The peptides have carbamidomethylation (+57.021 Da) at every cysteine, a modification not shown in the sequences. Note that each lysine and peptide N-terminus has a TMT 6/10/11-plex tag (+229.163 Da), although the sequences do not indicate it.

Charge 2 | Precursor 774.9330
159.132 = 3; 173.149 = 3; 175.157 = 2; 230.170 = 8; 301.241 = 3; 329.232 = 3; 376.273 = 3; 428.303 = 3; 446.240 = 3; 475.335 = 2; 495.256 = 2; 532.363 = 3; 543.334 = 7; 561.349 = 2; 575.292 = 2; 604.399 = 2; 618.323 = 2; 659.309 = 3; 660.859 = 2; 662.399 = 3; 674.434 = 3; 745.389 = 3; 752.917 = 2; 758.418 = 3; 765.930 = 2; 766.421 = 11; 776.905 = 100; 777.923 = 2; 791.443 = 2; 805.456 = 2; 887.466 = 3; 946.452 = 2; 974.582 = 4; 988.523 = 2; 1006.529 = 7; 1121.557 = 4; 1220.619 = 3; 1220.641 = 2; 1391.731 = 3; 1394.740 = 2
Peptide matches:
1. VVDSQETGQK (confident, 99%)
PTMs: only the fixed ones
Elemental formula: C60[13C]8H115N15[15N]2O23
Error: -3.0 ppm
Share of listed intensity explained: 31%
Bond coverage: 7 of 9
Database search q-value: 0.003
Cleavage: one end was not made by the enzyme
Matched peaks: 230.170 tag ion | 301.241 a1 | 329.232 b1 | 376.273 y1 | 428.303 b2 | 495.256 y7-NH3²⁺ | 543.334 b3 | 561.349 y3 | 662.399 y4 | 758.418 b5 | 765.930 prec-H2O²⁺ | 766.421 prec-NH3²⁺ | 791.443 y5 | 887.466 b6 | 988.523 b7 | 1006.529 y7 | 1121.557 y8 | 1220.641 y9

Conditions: Recorded for this sample: organism: Haematococcus pluvialis; material: extracellular vesicles from culture medium; treatment: high light (350 µmol/m2/s) and sodium acetate (45 mM) stress; extract: exosome protein extraction kit, tryptic peptides; method: TMT labelling, HPLC fractionation, LC-MS/MS. Protease used: trypsin.